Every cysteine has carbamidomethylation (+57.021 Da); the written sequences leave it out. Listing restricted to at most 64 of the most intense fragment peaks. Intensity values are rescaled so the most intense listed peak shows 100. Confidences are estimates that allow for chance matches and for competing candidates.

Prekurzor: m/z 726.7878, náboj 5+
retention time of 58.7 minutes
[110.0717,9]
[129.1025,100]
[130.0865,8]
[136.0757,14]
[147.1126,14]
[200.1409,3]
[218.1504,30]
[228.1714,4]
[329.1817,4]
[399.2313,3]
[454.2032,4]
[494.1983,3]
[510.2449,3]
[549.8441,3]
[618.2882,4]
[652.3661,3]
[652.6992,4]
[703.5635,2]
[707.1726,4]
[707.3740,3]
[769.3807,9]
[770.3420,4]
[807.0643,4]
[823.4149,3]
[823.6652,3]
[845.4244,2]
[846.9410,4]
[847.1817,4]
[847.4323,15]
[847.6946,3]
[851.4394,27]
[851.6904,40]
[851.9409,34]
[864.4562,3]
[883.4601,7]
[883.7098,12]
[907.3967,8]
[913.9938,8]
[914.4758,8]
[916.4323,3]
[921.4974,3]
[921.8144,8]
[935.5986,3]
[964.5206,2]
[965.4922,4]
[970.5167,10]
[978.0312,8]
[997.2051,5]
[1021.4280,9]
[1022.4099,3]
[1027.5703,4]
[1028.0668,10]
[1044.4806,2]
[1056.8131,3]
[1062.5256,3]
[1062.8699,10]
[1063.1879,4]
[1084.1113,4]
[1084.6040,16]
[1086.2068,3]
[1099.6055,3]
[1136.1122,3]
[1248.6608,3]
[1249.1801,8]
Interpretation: VKLERPVIYIDQTRENVLVETLNHEMYEAK (confidence 90%)
Modifications: none | Chemical formula: C161H261N43O50S | Mass error: +2.8 ppm | Share of listed intensity explained: 46% | Bond coverage: 14 of 29 | Species: Homo sapiens | Measured neutral mass: 3628.903 Da | Residues whose order the peaks leave open: V1-K2, L3-I8, D11-N16, V19-E20, T21-L22, M26-E28
Peak assignments:
ion	m/z
imm H	110.0717
y1-H2O	129.1025
y1-NH3	130.0865
imm Y	136.0757
y1	147.1126
y2-H2O	200.1409
y2	218.1504
b2	228.1714
y3-H2O	329.1817
int. LER	399.2313
y7 2+	454.2032
b9 2+	549.8441
y10 2+	618.2882
b16 3+	652.3661
b16 3+ M+1	652.6992
y6	770.3420
y20 3+	807.0643
y7	907.3967
b8	935.5986
b16 2+	978.0312
b25 3+	997.2051
y8	1021.4280
b17 2+	1027.5703
b18 2+	1084.1113

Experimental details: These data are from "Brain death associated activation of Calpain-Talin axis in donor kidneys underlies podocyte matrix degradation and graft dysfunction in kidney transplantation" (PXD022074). This sample is of Homo sapiens origin. Conditions of this sample: run type: fraction series; material: kidney cortex biopsy, pooled; fraction: gel slice 12. Protein cleavage by trypsin. Measured on Q Exactive HF.